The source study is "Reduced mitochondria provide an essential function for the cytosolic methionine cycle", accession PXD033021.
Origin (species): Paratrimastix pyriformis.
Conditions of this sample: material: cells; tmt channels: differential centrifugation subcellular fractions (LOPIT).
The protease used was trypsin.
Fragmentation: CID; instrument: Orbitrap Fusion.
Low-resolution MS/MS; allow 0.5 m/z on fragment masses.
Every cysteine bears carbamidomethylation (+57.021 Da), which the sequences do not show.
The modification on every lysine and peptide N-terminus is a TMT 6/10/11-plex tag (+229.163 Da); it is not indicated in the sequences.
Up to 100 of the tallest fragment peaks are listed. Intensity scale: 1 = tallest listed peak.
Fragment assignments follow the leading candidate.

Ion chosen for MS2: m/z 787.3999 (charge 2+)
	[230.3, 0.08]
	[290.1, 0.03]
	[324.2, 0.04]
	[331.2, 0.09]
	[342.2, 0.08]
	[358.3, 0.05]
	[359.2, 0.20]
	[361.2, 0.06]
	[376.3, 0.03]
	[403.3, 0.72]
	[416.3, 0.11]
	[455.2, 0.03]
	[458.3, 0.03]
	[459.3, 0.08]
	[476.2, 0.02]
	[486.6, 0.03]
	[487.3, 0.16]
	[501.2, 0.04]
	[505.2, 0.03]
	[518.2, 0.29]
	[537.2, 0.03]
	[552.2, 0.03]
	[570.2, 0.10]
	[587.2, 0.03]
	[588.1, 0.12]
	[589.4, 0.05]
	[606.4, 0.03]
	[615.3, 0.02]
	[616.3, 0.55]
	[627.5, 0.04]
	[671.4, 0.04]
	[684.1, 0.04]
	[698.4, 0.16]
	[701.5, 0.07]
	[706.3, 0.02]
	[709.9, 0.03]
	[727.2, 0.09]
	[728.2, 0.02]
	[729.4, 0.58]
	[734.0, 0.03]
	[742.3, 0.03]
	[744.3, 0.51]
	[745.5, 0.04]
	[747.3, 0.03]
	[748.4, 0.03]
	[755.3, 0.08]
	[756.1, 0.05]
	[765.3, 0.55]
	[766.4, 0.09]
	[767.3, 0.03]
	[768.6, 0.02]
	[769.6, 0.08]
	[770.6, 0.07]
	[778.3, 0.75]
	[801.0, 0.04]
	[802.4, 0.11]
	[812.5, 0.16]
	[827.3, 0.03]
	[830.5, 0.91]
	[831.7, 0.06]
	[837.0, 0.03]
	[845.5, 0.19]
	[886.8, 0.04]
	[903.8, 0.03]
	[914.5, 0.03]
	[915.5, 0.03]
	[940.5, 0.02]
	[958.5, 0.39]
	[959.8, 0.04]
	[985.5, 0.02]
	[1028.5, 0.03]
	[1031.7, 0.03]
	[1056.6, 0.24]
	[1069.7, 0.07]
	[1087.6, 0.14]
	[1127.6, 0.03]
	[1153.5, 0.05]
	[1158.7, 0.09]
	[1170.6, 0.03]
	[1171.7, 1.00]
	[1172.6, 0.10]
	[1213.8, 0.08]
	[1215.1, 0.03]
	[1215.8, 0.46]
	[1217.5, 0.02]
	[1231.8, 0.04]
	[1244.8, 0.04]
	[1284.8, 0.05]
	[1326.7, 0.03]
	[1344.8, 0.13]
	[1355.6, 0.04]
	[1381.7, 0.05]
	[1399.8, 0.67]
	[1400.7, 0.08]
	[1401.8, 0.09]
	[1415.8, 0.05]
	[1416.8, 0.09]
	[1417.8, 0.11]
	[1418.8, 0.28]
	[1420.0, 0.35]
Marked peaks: {"y2": 290.1, "y3": 403.3, "y4": 518.2, "y6": 744.3, "y7": 845.5, "y8": 958.5, "y9": 1087.6, "y10": 1158.7, "y11": 1215.8, "b1": 359.2, "b2": 416.3, "b3": 487.3, "b4": 616.3, "b5": 729.4, "b6": 830.5, "b8": 1056.6, "b9": 1171.7, "b10": 1284.8, "b11": 1399.8, "y4-NH3": 501.2, "y8-H2O": 940.5, "b6-H2O": 812.5, "b9-H2O": 1153.5, "b11-H2O": 1381.7, "a1": 331.2, "a3": 459.3, "p-H2O^2+": 778.3, "b9 iso1": 1172.6, "b11 iso1": 1400.7}
Likeliest peptide: EGAELTPEDLDR
Confidence in the match: near certain, 99%
Modifications: only the fixed ones
Monoisotopic mass: 1572.7834 Da
Mass error: +1.2 ppm
Share of listed intensity explained: 66%
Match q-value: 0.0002
Source protein: SET and MYND domain-containing protein (PAPYR_5895, A0ABQ8UGG0)
Position in protein: 1170-1181
Species: Paratrimastix pyriformis
Observed mass: 1572.785 Da